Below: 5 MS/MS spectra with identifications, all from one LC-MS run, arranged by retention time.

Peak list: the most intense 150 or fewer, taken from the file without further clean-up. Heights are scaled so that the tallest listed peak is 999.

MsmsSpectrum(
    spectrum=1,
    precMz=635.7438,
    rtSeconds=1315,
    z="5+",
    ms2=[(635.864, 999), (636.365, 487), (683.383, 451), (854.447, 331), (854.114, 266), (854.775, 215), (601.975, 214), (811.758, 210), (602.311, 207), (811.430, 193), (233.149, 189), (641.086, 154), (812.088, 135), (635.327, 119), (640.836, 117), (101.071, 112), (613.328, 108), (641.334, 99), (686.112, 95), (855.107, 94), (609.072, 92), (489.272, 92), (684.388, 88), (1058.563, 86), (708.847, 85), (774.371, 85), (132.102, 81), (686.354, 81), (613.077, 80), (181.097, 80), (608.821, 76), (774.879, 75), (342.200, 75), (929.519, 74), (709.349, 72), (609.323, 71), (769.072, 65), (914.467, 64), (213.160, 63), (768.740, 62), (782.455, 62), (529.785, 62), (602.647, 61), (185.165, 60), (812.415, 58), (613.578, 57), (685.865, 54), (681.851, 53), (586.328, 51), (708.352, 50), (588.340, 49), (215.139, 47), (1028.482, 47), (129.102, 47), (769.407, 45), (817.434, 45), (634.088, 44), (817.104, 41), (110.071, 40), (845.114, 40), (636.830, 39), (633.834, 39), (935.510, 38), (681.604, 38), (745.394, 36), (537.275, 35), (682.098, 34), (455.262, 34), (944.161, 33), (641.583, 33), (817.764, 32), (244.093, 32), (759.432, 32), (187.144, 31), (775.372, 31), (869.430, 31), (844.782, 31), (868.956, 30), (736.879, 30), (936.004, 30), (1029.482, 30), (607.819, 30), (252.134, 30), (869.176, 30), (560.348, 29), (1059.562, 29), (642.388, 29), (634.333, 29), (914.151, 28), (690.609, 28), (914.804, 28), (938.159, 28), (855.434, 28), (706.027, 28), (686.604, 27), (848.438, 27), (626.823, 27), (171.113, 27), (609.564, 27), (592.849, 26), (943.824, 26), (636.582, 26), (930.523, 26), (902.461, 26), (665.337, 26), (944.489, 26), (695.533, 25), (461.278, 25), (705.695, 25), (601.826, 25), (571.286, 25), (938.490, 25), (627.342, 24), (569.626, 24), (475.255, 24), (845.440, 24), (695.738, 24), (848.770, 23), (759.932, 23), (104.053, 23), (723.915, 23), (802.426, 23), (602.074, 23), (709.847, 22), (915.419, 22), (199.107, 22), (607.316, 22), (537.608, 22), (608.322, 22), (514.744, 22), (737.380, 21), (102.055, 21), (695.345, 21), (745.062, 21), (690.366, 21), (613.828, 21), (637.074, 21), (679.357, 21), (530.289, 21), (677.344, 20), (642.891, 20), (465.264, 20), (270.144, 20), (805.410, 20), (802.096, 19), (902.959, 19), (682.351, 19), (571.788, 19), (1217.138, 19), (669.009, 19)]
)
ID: LGRQQMTKLKVYAGASHPHEAQQPTAITL
Assignment confidence: probable, 90%
Next best: none
Mods: none
Order not fixed by the main ion series: L1-G2, R3-K10, G14-H17, P18-E20, P24-A26
Assignments:
imm Q	101.071
imm E	102.055
imm M	104.053
imm H	110.071
y1	132.102
b2	171.113
y2-H2O	215.139
y2	233.149
PTA-H2O internal	252.134
PTA internal	270.144
b10^2	592.849
b11^2	642.388
b11^2+i	642.891
b12^2	723.915
b20^3	745.062
b20^3+i	745.394
b13^2	759.432
b13^2+i	759.932
b21^3	768.740
b21^3+i	769.072
b21^3+2i	769.407
b22^3	811.430
b22^3+i	811.758
b22^3+2i	812.088
b22^3+3i	812.415
b23^3	854.114
b23^3+i	854.447
b23^3+2i	854.775
b23^3+3i	855.107
b17^2	935.510
b17^2+i	936.004
b26^3	943.824
b26^3+i	944.161
b26^3+2i	944.489
Another precursor seems to contribute: VLEFVPGEKPR (2+, m/z 635.86): b2 213.160, b3 342.200, b4 489.272, y5 586.328, b5 588.340, y6 683.383, y7 782.455, y8 929.519, y9 1058.563

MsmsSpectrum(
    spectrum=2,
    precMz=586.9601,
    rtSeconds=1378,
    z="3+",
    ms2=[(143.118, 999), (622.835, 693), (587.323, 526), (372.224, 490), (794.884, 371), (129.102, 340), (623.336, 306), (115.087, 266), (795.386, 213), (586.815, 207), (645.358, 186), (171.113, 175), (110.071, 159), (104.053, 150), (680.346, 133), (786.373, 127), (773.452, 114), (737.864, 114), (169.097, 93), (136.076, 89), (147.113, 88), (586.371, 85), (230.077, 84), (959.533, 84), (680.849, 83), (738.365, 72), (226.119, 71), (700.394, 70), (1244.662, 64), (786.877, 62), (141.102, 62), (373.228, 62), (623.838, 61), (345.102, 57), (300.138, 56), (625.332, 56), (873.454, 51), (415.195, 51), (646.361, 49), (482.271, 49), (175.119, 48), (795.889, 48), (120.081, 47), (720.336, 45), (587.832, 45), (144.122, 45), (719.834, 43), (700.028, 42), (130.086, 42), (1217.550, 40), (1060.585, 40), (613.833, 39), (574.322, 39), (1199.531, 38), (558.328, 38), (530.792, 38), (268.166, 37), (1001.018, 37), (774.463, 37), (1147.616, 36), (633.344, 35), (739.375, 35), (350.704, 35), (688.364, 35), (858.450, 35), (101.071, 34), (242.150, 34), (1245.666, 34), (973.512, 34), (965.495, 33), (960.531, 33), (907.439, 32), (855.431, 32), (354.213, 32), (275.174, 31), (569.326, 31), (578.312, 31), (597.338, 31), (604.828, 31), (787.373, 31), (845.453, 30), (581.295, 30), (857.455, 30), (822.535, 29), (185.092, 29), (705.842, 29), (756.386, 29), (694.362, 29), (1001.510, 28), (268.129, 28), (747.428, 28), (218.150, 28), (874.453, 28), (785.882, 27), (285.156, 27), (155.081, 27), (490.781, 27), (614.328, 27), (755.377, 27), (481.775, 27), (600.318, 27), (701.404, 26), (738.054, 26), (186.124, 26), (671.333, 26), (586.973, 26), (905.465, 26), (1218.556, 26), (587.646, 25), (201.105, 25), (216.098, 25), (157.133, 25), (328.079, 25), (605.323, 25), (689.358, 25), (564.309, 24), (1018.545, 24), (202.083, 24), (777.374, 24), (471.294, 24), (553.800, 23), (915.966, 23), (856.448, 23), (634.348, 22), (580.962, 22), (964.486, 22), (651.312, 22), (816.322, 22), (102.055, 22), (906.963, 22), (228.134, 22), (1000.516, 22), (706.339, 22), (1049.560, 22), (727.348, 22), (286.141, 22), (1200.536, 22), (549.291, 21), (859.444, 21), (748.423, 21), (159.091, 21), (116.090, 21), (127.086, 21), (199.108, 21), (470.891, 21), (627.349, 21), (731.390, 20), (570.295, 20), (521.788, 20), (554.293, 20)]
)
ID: GINDDPSTWKSSVPGAK
Assignment confidence: secure, 99%
Next best: none
Mods: none
Order not fixed by the main ion series: G1-I2
Assignments:
PG-CO internal	127.086
y1-H2O	129.102
y1-NH3	130.086
a2	143.118
a2+i	144.122
y1	147.113
PG internal	155.081
imm W	159.091
b2	171.113
PS internal	185.092
ND-CO internal	202.083
y2	218.150
PGA internal	226.119
IN internal	228.134
ND internal	230.077
b3-NH3	268.129
y3	275.174
b3	285.156
PST internal	286.141
NDD internal	345.102
y4-H2O	354.213
y4	372.224
y4+i	373.228
y5	471.294
y10-H2O^2	521.788
y10^2	530.792
y6	558.328
precursor-H2O^3	580.962
precursor-H2O^3+i	581.295
PSTWK internal	600.318
y12-H2O^2	613.833
y12^2	622.835
y12^2+i	623.336
y12^2+2i	623.838
y7-H2O	627.349
y7	645.358
y7+i	646.361
y13^2	680.346
y13^2+i	680.849
y14^2	737.864
y14^2+i	738.365
y8	773.452
y15-H2O^2	785.882
y15-NH3^2	786.373
y15-NH3^2+i	786.877
y15-NH3^2+2i	787.373
y15^2	794.884
y15^2+i	795.386
y15^2+2i	795.889
y9	959.533
y9+i	960.531
y10	1060.585
y11	1147.616
y12	1244.662
y12+i	1245.666

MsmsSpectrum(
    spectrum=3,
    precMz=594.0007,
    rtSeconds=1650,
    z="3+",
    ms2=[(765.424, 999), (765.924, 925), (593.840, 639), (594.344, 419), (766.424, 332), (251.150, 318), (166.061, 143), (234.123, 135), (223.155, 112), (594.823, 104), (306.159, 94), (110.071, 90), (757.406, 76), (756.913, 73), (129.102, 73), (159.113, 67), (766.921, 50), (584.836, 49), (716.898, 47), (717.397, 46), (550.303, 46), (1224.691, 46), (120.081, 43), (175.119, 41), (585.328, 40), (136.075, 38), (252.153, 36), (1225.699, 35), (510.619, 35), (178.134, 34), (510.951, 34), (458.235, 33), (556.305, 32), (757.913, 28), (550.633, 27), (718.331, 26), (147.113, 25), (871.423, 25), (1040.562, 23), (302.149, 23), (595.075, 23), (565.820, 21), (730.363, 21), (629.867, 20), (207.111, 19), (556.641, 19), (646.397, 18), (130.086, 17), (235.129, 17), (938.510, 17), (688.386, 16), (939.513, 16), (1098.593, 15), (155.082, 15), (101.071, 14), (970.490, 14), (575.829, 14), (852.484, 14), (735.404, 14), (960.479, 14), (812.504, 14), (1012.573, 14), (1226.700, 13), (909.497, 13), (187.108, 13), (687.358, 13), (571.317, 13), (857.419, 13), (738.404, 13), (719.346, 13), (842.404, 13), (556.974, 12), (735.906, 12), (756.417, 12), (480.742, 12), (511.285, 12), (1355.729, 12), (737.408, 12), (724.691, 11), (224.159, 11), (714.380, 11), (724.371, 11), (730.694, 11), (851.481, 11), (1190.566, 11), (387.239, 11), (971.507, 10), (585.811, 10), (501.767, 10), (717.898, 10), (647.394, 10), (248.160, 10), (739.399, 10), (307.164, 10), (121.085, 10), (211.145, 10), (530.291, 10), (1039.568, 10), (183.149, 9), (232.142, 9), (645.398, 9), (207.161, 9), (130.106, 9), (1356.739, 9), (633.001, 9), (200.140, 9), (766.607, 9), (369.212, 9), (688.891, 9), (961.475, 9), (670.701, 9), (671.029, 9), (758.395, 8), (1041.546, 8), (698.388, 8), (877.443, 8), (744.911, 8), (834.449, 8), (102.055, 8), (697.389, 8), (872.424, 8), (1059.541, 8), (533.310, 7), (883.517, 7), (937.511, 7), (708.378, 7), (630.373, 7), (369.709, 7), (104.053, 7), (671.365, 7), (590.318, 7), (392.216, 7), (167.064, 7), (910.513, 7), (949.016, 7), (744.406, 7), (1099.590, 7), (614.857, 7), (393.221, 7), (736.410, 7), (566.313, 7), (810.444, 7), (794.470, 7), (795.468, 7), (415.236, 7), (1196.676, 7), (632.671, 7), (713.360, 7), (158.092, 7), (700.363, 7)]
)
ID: LHPGFIKLRPWEMR
Assignment confidence: probable, 90%
Next best: none
Mods: none
Order not fixed by the main ion series: I6-R9, P10-E12
Assignments:
imm E	102.055
imm M	104.053
imm H	110.071
imm F	120.081
imm F+i	121.085
PG internal	155.082
y1-NH3	158.092
y1	175.119
a2	223.155
a2+i	224.159
b2	251.150
b2+i	252.153
PGF internal	302.149
y2	306.159
y2+i	307.164
PGFI internal	415.236
y12^3	510.619
y12^3+i	510.951
y12^3+2i	511.285
y13^3	556.305
y13^3+i	556.641
y13^3+2i	556.974
y9^2	614.857
y10^2	688.386
y10^2+i	688.891
y11-NH3^2	708.378
y11^2	716.898
y11^2+i	717.397
y11^2+2i	717.898
y5	718.331
y12-H2O^2	756.417
y12-NH3^2	756.913
y12^2	765.424
y12^2+i	765.924
y12^2+2i	766.424
y12^2+3i	766.921
y7-NH3	970.490
y8-NH3	1098.593
y8-NH3+i	1099.590
Another precursor seems to contribute: SVEENLARFQAMKNGEIPEGR (4+, m/z 594.55): b2 187.108, y2 232.142, y4 458.235, y5 571.317, y6 700.363, y8 871.423

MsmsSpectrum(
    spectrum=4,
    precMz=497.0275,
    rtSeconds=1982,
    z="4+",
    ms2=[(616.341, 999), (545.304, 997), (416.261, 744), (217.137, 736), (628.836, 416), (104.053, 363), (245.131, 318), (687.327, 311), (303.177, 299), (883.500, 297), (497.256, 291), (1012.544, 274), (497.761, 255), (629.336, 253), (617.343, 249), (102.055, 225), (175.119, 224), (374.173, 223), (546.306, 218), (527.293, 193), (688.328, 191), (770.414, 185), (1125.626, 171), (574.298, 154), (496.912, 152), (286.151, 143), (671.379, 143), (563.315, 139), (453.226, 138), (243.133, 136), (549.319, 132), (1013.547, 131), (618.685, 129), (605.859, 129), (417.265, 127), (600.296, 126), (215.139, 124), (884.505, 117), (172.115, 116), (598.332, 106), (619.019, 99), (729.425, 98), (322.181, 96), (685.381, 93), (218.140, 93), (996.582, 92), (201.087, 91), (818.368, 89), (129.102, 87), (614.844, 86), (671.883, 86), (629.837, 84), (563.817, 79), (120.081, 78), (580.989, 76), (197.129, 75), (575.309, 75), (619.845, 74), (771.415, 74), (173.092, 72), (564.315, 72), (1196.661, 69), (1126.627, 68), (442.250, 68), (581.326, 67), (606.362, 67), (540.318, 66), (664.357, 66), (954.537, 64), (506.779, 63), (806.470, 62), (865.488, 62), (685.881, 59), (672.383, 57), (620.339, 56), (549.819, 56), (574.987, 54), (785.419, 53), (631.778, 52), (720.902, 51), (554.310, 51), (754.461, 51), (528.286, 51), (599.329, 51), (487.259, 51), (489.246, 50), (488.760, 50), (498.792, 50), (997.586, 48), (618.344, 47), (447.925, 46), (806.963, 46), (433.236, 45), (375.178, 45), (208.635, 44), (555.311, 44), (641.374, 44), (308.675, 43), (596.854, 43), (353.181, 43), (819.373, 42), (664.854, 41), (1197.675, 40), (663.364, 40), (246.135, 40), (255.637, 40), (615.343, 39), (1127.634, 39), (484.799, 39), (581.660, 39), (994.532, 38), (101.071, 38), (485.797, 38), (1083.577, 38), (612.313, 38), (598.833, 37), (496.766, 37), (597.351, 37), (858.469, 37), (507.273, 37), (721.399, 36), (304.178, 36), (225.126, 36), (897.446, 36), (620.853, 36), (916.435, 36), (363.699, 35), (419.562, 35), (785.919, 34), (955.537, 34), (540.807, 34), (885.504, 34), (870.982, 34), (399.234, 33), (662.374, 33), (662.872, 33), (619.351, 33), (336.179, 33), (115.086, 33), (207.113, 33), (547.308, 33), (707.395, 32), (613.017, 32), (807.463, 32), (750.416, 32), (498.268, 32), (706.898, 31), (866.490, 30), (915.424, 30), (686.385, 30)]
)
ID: MLELGRKGLEEIAELQR
Assignment confidence: secure, 99%
Next best: none
Mods: none
Order not fixed by the main ion series: G5-E10
Assignments:
imm Q	101.071
imm E	102.055
imm M	104.053
AE-CO internal	173.092
y1	175.119
AE internal	201.087
y3^2	208.635
LE-CO internal	215.139
a2	217.137
a2+i	218.140
LE-H2O internal	225.126
LE internal	243.133
b2	245.131
b2+i	246.135
y2-NH3	286.151
y2	303.177
y2+i	304.178
y5^2	308.675
b3	374.173
b3+i	375.178
y3-NH3	399.234
y3	416.261
y3+i	417.265
b11^3	419.562
b4	487.259
y4-H2O	527.293
y4	545.304
y4+i	546.306
y4+2i	547.308
y15^3	580.989
y15^3+i	581.326
y15^3+2i	581.660
y5-H2O	598.332
y5	616.341
y5+i	617.343
y5+2i	618.344
y16^3	618.685
y16^3+i	619.019
y16^3+2i	619.351
b11^2	628.836
b11^2+i	629.336
b11^2+2i	629.837
b12^2	685.381
b12^2+i	685.881
b12^2+2i	686.385
b13^2	720.902
b13^2+i	721.399
y6	729.425
b14^2	785.419
b14^2+i	785.919
y7	858.469
y15^2	870.982
y9-NH3	1083.577

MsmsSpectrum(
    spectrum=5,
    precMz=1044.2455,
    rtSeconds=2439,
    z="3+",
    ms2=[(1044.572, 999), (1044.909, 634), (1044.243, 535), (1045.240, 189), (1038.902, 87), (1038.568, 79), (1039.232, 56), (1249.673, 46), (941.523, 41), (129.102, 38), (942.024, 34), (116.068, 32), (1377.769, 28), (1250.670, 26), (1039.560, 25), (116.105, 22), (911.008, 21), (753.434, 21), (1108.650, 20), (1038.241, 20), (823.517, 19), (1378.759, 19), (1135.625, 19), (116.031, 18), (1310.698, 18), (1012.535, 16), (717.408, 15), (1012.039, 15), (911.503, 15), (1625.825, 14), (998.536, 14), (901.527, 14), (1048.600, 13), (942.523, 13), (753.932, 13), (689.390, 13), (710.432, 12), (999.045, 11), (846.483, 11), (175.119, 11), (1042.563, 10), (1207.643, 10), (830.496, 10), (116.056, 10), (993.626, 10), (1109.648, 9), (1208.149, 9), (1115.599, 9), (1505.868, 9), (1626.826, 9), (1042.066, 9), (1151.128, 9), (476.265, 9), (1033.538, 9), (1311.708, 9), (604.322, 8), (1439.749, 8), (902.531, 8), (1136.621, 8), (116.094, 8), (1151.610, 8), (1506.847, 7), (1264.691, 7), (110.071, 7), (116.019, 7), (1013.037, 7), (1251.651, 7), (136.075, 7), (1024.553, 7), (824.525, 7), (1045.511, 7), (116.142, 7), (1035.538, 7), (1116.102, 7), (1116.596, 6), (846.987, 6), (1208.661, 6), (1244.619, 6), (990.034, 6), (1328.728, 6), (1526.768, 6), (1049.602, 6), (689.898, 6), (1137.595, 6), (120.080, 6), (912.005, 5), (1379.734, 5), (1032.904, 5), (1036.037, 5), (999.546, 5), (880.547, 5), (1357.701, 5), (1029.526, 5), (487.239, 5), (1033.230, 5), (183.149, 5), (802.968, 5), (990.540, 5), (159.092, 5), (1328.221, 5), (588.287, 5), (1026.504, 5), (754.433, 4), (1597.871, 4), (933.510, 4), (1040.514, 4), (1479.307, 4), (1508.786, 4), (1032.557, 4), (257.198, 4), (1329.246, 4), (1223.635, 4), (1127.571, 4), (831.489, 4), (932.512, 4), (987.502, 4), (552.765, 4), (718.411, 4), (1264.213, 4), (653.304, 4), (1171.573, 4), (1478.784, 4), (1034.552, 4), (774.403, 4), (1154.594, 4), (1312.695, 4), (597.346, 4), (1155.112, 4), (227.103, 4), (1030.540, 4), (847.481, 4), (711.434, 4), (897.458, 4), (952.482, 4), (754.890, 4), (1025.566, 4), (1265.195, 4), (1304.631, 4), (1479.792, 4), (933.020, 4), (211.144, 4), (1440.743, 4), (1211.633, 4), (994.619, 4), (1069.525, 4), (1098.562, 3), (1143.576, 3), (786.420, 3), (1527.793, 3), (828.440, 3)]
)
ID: RIQQALLGLDSDESVKKNSFAILQGLMR
Assignment confidence: secure, 99%
Next best: none
Mods: none
Order not fixed by the main ion series: R1-A5, S11-D12, G25-M27
Assignments:
imm F	120.080
y1	175.119
KK internal	257.198
y4	476.265
b5	597.346
y5	604.322
y12^2	689.390
b6	710.432
b6+i	711.434
y6	717.408
y6+i	718.411
y13^2	753.434
y13^2+i	753.932
y13^2+2i	754.433
b14-H2O^2	754.890
y14^2	802.968
b7	823.517
b7+i	824.525
y7	830.496
y15^2	846.483
y15^2+i	846.987
y15^2+2i	847.481
b8	880.547
y8	901.527
y8+i	902.531
y16^2	911.008
y16^2+i	911.503
y16^2+2i	912.005
b17-H2O^2	932.512
b17-H2O^2+i	933.020
b17^2	941.523
b17^2+i	942.024
b17^2+2i	942.523
b18-NH3^2	990.034
b18-NH3^2+i	990.540
b9	993.626
b18^2	998.536
b18^2+i	999.045
b18^2+2i	999.546
y18^2	1012.039
y18^2+i	1012.535
y18^2+2i	1013.037
b19-NH3^2	1033.538
precursor-H2O^3	1038.241
precursor-NH3^3	1038.568
precursor-NH3^3+i	1038.902
precursor-NH3^3+2i	1039.232
precursor-NH3^3+3i	1039.560
b19^2	1042.066
b19^2+i	1042.563
precursor^3	1044.243
precursor^3+i	1044.572
precursor^3+2i	1044.909
precursor^3+3i	1045.240
y9	1048.600
y9+i	1049.602
b10	1108.650
b10+i	1109.648
b20^2	1115.599
b20^2+i	1116.102
b20^2+2i	1116.596
y10	1135.625
y10+i	1136.621
b21^2	1151.128
y21^2	1154.594
b22^2	1207.643
b22^2+i	1208.149
b22^2+2i	1208.661
y11	1249.673
y11+i	1250.670
b23^2	1264.213
b12	1310.698
b12+i	1311.708
b24^2	1328.221
b24^2+i	1328.728
y12	1377.769
b13	1439.749
b13+i	1440.743
b27^2	1478.784
y27-NH3^2	1479.307
y13	1505.868
b14-H2O	1508.786
b14	1526.768
b15	1625.825
b15+i	1626.826

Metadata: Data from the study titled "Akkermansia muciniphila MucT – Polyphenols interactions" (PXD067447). Organism: Akkermansia muciniphila ATCC BAA-835. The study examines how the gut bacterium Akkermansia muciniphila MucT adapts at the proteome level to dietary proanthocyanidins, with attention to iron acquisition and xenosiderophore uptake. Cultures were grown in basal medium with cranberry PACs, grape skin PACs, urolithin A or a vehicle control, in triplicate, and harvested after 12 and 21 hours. Conditions of this sample: strain: MucT (ATCC BAA-835); material: cells; medium: basal medium; treatment: vehicle control; time: 21 h. Enzymatic digestion was performed using trypsin. Acquired on Orbitrap Exploris 480 with HCD.